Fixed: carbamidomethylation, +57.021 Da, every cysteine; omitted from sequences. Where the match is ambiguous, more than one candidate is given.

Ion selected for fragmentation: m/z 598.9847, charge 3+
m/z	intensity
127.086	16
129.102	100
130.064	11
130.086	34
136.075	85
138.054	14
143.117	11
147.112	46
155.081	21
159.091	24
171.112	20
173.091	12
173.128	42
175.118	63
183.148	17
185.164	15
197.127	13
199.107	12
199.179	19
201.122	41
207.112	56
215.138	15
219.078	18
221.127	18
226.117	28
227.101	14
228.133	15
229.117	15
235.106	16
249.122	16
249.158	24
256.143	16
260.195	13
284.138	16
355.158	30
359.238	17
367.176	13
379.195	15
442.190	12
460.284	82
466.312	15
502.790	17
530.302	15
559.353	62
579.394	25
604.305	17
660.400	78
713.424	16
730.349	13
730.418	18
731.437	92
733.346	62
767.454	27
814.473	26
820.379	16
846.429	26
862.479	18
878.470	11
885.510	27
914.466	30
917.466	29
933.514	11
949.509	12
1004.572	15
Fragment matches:
| m/z | ion |
|---|---|
| 175.118 | y1 |
| 359.238 | y3 |
| 460.284 | y4 |
| 559.353 | y5 |
| 660.400 | y6 |
| 731.437 | y7 |
| 878.470 | y8 |
| 949.509 | y9 |
| 379.195 | b3 |
| 604.305 | b5 |
| 733.346 | b6 |
| 367.176 | b6(2+) |
| 846.429 | b7 |
| 917.466 | b8 |
| 713.424 | y7-H2O |
| 814.473 | y8-CH4SO |
| 885.510 | y9-CH4SO |
| 355.158 | PQE internal |
| 442.190 | SPQE internal |
| 136.075 | immonium Y |
Top hit: KYSPQEIAM[+15.9949]ATVTALR
Conf.: confident
Alternative assignments: nothing close
Mods: oxidation on M9 | Chemical formula: C78H131N21O25S | Calculated mass: 1793.9346 Da | Bond coverage: 11 of 15 | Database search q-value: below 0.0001 | Species: Sparus aurata

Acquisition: Sample from Sparus aurata. Recorded for this sample: material: skin mucus; treatment: hypoxia. enzyme=trypsin. The instrument was Q Exactive.